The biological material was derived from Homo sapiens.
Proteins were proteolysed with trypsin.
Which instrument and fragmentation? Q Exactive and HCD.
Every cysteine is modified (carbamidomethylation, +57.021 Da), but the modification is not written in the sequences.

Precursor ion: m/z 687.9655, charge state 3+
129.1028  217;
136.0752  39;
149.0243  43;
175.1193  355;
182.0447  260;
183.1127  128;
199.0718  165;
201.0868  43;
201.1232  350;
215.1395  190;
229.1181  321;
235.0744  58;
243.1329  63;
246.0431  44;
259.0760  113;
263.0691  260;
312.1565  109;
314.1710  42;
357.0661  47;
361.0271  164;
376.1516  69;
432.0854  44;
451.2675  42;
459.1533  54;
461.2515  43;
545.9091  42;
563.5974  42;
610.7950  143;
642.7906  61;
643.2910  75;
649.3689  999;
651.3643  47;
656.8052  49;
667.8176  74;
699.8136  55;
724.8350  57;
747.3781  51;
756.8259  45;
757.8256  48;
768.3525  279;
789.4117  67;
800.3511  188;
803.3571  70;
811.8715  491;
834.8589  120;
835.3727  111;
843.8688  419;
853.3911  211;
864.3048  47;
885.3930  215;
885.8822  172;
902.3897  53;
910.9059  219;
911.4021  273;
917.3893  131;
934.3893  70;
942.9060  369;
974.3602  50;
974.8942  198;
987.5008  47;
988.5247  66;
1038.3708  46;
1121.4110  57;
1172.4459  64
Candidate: IDM(ox)SSNNGCM(ox)RDPTLYR - 99%
Elemental formula: C81H132N26O31S3 | Calculated mass: 2060.8714 Da | Share of listed intensity explained: 57% | Bond coverage: 10 of 16 | Observed mass: 2060.875 Da | Residues whose order the peaks leave open: G8-D12, P13-T14, L15-Y16
Identified fragments:
136.0752,imm Y
175.1193,y(1)
201.1232,a(2)
229.1181,b(2)
312.1565,b(3)-CH4SO
376.1516,b(3)
451.2675,y(3)
610.7950,y(10)-CH4SO(2+)
642.7906,y(10)(2+)
643.2910,y(10)(2+)+i
649.3689,y(5)
667.8176,y(11)-CH4SO(2+)
699.8136,y(11)(2+)
724.8350,y(12)-CH4SO(2+)
747.3781,y(6)-NH3
756.8259,y(12)(2+)
768.3525,y(13)-CH4SO(2+)
800.3511,y(13)(2+)
811.8715,y(14)-CH4SO(2+)
834.8589,y(14)-H2O(2+)
835.3727,y(14)-NH3(2+)
843.8688,y(14)(2+)
917.3893,y(15)(2+)
942.9060,y(16)-CH4SO(2+)
974.8942,y(16)(2+)